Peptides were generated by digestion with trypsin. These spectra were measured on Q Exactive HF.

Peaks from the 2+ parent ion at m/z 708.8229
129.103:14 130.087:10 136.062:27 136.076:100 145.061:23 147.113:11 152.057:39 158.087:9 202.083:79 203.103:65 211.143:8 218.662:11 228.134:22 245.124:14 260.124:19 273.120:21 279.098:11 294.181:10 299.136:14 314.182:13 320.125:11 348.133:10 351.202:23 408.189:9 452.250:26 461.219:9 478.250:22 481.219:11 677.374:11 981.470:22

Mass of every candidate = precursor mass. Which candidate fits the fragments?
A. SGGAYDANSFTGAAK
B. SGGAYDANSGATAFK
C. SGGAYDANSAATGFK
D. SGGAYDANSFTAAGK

SGGAYDANSAATGFK, listed as C.

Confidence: 99%
Annotated peaks:
y1-H2O+ 129.103
y1-NH3+ 130.087
imm(Y) 136.076
b2+ 145.061
y1+ 147.113
b3+ 202.083
a4+ 245.124
b4+ 273.120
internal YD 279.098
y2+ 294.181
y3+ 351.202
y4+ 452.250
y10+ 981.470